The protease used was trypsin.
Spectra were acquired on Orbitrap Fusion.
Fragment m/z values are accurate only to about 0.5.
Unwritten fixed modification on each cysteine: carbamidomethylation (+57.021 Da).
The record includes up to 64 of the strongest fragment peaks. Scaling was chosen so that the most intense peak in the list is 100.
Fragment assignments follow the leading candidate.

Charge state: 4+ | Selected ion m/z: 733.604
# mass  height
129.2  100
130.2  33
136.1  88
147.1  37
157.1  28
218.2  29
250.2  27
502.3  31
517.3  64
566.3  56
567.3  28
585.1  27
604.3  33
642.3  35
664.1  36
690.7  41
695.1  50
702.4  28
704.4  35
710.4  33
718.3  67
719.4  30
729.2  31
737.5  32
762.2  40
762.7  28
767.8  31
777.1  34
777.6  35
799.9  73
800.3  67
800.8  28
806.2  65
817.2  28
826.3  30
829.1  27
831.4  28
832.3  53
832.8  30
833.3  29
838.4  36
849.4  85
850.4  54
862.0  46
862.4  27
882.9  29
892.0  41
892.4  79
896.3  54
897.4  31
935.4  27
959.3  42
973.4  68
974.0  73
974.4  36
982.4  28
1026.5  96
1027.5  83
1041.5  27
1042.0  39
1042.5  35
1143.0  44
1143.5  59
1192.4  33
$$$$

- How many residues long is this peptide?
  It contains 25 residues.

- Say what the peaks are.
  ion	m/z
y1 +K	147.1
y2 +A	218.2
y5 +PAM	517.3
y6 +S	604.3
y7 +N	718.3
y8 +M	849.4
y14++	767.8
y20++	1143.0
y20+++	762.2
y24+++	935.4
b15++	892.4
b16++ +Y	974.0
b17++ +H	1042.0
b21+++	838.4
b22+++ +A	862.0
y1-H2O	129.2
y8-H2O	831.4
b15-H2O++	882.9
y17-NH3++ or y17-H2O++	982.4
parent-H2O++++	729.2
imm(Y)	136.1
y7 iso1	719.4
y8 iso1	850.4

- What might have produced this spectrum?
  KLENYGFVQYRPTGEYHMNSPAMAK
Confidence: confident

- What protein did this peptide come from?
  glutamate synthase (ferredoxin) (Tery_0466, Q119A1), residues 804 to 828.

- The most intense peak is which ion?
  The identity of the m/z 129.2 peak is y1-H2O: the last residue (K), charge 1+ after loss of water.

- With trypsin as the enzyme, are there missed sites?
  The chain stayed uncut after K1, which makes 1.

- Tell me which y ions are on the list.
  y1, y2, y5, y6, y7, y8, y14, y20 and y24.